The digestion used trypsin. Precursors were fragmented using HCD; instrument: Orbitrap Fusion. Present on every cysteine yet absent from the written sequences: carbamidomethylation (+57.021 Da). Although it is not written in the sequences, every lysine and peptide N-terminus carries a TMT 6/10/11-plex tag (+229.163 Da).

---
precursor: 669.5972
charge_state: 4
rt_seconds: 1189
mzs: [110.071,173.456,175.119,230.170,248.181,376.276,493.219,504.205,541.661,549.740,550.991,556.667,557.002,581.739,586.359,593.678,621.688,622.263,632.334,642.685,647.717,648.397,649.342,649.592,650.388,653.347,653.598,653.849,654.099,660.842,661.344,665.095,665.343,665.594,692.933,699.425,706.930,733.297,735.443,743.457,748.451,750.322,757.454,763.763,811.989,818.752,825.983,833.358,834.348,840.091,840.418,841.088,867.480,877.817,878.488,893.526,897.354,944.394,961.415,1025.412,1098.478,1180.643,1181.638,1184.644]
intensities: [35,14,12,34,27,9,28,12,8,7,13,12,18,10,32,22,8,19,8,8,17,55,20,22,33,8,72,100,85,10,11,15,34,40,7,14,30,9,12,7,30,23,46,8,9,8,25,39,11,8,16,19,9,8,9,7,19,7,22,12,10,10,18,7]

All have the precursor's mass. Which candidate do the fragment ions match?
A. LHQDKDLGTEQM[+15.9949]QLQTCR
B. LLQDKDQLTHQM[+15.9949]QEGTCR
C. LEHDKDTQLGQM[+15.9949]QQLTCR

B fits best. Series b and y, matched ions: 1 for A, 16 for B and 1 for C.

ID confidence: 99%
Fragment annotation: immonium H (110.071) | y1+ (175.119) | whole tag (230.170) | y4+ (493.219) | y8-H2O++ (504.205) | y9-CH4SO++ (549.740) | b10+++ (550.991) | y9++ (581.739) | b6++ (586.359) | b11+++ (593.678) | y5+ (622.263) | b12+++ (642.685) | b7++ (650.388) | precursor-CH4SO++++ (653.598) | precursor-CH4SO++++ 13C (653.849) | precursor-CH4SO++++ 13C2 (654.099) | precursor-H2O++++ (665.095) | precursor-NH3++++ (665.343) | precursor-NH3++++ 13C (665.594) | b4+ (699.425) | b8++ (706.930) | y6-NH3+ (733.297) | b9-H2O++ (748.451) | y6+ (750.322) | b9++ (757.454) | b10++ (825.983) | y7-CH4SO+ (833.358) | y7+ (897.354) | y8-CH4SO+ (961.415) | y8+ (1025.412) | y9-CH4SO+ (1098.478)